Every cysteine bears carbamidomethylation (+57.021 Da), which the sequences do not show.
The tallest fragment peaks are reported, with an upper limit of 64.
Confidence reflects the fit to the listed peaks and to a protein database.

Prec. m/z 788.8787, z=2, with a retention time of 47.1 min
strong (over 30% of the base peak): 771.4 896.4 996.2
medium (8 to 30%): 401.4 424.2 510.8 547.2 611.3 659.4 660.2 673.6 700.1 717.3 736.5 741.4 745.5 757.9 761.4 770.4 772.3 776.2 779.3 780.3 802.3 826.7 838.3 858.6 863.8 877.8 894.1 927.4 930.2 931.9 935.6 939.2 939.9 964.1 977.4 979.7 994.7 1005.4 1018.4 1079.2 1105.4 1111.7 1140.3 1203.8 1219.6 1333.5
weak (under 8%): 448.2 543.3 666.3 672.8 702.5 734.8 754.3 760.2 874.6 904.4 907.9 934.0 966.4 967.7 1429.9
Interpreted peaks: 448.2 y4, 611.3 y5, 1018.4 y8, 1105.4 y9, 1219.6 y10, 1333.5 y11, 966.4 b8, 802.3 b7-NH3
Proposed peptide: NENNSFLFYGLMK 0.90
Chemical formula: C72H105N17O21S
Monoisotopic mass: 1575.7392 Da
Intensity explained: 11%
Bonds covered: 6 of 12
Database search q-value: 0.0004
Taxon: Trichococcus patagoniensis
Observed mass: 1575.743 Da
Order not fixed by the main ion series: N1-E2, F6-F8, G10-K13

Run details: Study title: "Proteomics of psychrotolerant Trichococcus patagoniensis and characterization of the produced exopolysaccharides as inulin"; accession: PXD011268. The specimen is from Trichococcus patagoniensis. Recorded for this sample: strain: DSM 18806T; material: cells; treatment: growth at 30 °C; extract: French press lysate, in-gel tryptic digest; fraction: gel slice b. Digestion: trypsin. Recorded with CID fragmentation (instrument: LTQ Orbitrap). Fragment m/z values are accurate only to about 0.5.